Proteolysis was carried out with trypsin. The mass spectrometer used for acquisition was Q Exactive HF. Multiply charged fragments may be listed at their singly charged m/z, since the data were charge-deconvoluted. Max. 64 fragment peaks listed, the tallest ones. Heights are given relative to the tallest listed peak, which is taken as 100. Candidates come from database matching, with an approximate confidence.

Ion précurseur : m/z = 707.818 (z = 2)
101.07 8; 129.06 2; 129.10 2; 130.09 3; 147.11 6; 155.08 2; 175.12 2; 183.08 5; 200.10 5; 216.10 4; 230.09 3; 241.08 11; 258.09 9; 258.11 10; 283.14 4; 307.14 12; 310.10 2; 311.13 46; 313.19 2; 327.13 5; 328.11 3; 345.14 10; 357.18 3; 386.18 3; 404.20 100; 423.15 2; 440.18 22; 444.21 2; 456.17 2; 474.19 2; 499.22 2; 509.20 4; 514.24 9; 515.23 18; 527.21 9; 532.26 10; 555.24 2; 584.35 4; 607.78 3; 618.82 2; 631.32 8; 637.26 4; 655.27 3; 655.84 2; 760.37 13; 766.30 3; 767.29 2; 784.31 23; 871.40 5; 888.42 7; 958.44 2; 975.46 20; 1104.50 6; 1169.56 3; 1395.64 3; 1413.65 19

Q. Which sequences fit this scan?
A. [Gln->pyro-Glu]-QAQESQEVQPC[Carbamidomethyl]K (0.99)

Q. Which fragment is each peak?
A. 101.07 [immonium Q] | 129.10 [y1-H2O] | 130.09 [y1-NH3] | 147.11 [y1] | 155.08 [a2] | 183.08 [b2] | 200.10 [AQ internal] | 216.10 [SQ internal] | 258.11 [QE internal] | 283.14 [a3] | 307.14 [y2] | 311.13 [b3] | 327.13 [QES-H2O internal] | 345.14 [QES internal] | 357.18 [QEV internal] | 386.18 [y3-H2O] | 404.20 [y3] | 423.15 [b4-NH3] | 440.18 [b4] | 444.21 [SQEV internal] | 474.19 [ESQE internal] | 499.22 [a5] | 509.20 [b5-H2O] | 514.24 [y4-H2O] | 515.23 [y4-NH3] | 527.21 [b5] | 532.26 [y4] | 607.78 [y10-H2O++] | 631.32 [y5] | 637.26 [b6-H2O] | 655.27 [b6] | 760.37 [y6] | 766.30 [b7-H2O] | 784.31 [b7] | 871.40 [y7-NH3] | 888.42 [y7] | 958.44 [y8-NH3] | 975.46 [y8] | 1104.50 [y9]

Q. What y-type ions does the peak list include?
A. y1, y2, y3, y4, y5, y6, y7, y8 and y9.